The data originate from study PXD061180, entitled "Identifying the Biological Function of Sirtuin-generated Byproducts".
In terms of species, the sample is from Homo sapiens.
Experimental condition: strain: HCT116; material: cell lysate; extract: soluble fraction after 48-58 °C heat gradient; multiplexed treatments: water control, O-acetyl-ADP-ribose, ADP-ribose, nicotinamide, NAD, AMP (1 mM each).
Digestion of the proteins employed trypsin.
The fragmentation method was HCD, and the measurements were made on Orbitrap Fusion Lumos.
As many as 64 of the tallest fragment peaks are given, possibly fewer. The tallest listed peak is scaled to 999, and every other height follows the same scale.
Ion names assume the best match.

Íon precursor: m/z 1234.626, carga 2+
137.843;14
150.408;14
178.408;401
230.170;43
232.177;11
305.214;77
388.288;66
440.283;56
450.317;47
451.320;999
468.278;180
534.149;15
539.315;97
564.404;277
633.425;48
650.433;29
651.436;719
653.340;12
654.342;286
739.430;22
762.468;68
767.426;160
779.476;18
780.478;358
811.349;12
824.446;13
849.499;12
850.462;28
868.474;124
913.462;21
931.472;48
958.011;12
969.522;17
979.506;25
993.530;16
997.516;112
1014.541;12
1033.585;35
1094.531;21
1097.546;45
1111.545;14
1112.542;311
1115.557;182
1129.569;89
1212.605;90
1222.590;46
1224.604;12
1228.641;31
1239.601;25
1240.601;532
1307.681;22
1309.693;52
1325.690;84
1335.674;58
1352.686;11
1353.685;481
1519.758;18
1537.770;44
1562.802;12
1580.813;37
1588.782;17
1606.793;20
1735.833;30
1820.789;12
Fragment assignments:
305.214  tag ion
440.283  a1
451.320  y1
468.278  b1
539.315  b2
564.404  y2
633.425  y3-H2O
651.436  y3
654.342  b3
739.430  a4
762.468  y4-H2O
767.426  b4
780.478  y4
850.462  b5-H2O
868.474  b5
913.462  y5-H2O
931.472  y5
969.522  a6
979.506  b6-H2O
997.516  b6
1094.531  b7-H2O
1097.546  y7-H2O
1112.542  b7
1115.557  y7
1212.605  a8
1222.590  b8-H2O
1228.641  y8
1240.601  b8
1325.690  a9
1335.674  b9-H2O
1353.685  b9
1519.758  b11-H2O
1537.770  b11
Putative peptide: [TMTpro]-YADLTEDQLPSC[Trioxidation]ESLK[TMTpro] [0.90]
Modifications: a TMTpro tag on the N-terminus, trioxidation on C12 and a TMTpro tag on K16
Elemental formula: C93[13C]14H172N20[15N]4O39S
Theoretical neutral mass: 2467.2285 Da
Share of listed intensity explained: 83%
Bond coverage: 14 of 15
Protein: Phosphoglycerate mutase 1 (PGAM1, P18669)
Species: Homo sapiens
Neutral mass: 2467.237 Da
Order not fixed by the main ion series: P10-S11